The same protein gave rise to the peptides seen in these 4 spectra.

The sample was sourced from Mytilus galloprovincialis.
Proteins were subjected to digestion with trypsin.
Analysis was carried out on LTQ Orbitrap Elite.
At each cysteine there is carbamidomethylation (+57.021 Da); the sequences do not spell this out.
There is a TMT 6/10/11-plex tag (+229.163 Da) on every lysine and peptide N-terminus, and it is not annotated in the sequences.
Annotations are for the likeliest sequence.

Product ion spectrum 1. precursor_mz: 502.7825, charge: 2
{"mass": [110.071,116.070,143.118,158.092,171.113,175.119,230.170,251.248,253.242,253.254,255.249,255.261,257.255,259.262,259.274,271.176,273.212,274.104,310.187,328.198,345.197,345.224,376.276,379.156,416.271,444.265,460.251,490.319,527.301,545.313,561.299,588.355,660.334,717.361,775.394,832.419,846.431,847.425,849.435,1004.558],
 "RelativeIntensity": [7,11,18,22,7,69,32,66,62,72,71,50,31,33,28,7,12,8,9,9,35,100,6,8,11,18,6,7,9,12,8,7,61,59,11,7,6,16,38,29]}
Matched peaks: 175.119 y1, 345.224 y3, 460.251 y4, 561.299 y5, 345.197 b1, 444.265 b2, 545.313 b3, 660.334 b4, 717.361 b5, 158.092 y1-NH3, 271.176 y2-NH3, 328.198 y3-NH3, 527.301 b3-H2O, 416.271 a2, 1004.558 precursor, 274.104 internal-TDG, 230.170 whole tag
Best candidate: DVTDGIR [99%]

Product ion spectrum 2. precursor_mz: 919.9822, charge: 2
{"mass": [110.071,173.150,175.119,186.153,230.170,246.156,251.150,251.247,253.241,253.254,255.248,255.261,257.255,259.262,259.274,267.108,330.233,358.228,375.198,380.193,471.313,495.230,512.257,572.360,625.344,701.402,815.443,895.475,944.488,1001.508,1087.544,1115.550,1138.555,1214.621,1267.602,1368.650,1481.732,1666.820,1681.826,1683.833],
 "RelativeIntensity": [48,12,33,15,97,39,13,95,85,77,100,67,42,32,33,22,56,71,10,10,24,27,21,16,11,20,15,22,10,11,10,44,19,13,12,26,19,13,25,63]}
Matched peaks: 175.119 y1, 246.156 y2, 375.198 y3, 512.257 y4, 625.344 y5, 895.475 y8, 1138.555 y10, 1267.602 y11, 1368.650 y12, 1481.732 y13, 358.228 b1, 471.313 b2, 572.360 b3, 701.402 b4, 815.443 b5, 944.488 b6, 1001.508 b7, 1115.550 b8, 1214.621 b9, 495.230 y4-NH3, 330.233 a1, 251.150 internal-LH, 267.108 internal-HE, 380.193 internal-LHE, 110.071 imm(H), 230.170 whole tag
Best candidate: QLTENEGNVLHEAR [99%]

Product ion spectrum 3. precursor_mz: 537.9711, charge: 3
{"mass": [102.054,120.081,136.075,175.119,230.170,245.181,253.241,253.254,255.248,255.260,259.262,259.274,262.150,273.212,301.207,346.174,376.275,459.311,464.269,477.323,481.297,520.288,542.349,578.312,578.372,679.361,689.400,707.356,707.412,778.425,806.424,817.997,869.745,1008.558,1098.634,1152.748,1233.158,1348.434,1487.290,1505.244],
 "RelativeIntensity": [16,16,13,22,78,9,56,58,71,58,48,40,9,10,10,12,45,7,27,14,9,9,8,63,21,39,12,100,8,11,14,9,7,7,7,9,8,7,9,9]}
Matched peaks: 376.275 y1, 477.323 y2, 578.372 y3, 707.412 y4, 301.207 b1, 464.269 b2, 578.312 b3, 707.356 b4, 806.424 b5, 459.311 y2-H2O, 689.400 y4-H2O, 273.212 a1, 679.361 a4, 778.425 a5, 102.054 imm(E), 136.075 imm(Y), 230.170 whole tag
Best candidate: AYNEVVETTK [99%]

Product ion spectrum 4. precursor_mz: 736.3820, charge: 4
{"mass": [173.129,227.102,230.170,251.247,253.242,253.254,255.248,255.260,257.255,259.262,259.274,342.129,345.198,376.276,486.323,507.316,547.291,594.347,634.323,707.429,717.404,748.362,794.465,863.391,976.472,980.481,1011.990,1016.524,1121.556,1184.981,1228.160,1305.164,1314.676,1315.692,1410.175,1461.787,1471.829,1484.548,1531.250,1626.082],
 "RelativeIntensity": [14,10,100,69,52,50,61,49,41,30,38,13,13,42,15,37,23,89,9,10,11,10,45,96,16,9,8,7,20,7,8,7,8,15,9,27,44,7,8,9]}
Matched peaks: 376.276 y1, 507.316 y2, 594.347 y3, 707.429 y4, 794.465 y5, 345.198 b1, 547.291 b3, 634.323 b4, 748.362 b5, 863.391 b6, 976.472 b7, 1461.787 b9, 342.129 internal-PED, 230.170 whole tag
Best candidate: DTTSNDIQKPEDSCVSLSMK [99%]

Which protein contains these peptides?
VWFD domain-containing protein (MGAL_10B075027, A0A8B6DL53).